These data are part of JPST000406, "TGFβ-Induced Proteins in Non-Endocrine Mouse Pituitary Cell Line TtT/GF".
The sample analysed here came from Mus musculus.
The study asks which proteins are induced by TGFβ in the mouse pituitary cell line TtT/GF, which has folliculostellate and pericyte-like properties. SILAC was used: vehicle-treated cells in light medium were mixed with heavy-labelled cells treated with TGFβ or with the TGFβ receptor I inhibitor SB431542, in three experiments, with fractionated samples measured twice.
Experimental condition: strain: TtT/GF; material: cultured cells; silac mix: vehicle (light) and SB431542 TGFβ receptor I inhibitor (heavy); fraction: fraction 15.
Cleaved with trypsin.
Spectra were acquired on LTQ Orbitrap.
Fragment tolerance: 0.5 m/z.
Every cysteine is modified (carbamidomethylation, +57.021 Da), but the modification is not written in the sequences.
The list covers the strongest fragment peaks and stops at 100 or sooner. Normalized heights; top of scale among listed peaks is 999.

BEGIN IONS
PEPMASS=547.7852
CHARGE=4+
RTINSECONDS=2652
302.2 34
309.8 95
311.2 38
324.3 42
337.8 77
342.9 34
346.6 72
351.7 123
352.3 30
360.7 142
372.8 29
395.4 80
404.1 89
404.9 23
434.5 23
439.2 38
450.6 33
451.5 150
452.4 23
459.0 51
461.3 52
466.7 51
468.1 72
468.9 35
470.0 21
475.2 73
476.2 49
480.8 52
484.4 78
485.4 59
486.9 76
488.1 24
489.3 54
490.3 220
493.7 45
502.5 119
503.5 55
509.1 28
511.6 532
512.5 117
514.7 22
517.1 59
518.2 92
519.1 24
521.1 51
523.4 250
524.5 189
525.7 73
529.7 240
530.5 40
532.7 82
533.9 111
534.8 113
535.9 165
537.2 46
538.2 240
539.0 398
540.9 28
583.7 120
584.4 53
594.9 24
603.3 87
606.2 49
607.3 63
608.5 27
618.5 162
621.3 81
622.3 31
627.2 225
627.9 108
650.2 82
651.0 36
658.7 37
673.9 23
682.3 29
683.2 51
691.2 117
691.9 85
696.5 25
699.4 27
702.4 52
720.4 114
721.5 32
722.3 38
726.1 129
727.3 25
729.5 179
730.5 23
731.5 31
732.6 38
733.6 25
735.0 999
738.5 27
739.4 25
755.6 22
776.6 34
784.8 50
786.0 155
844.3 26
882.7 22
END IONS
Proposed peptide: HHSDGSVSQSGHLQLPPVTAK(+6.02)
Probability: 99%
Mods: a heavy SILAC label on K21
Elemental formula: C87[13C]6H148N30O31
Calculated mass: 2187.1128 Da
Cleavages seen: 6 of 20
Protein match: Tapasin (Tapbp, Q9R233)
Position in protein: 357-377
Matched peaks: 309.8 = y6^2+ | 360.7 = b7^2+ or b11^3+ | 404.1 = b8^2+ | 511.6 = b10^2+ | 603.3 = b6-H2O | 618.5 = y6 | 621.3 = b6 | 622.3 = b6 isotope | 691.9 = y13^2+ | 720.4 = b7 | 721.5 = b7 isotope | 729.5 = b14^2+ | 731.5 = y7 | 735.0 = y14^2+ | 786.0 = b15^2+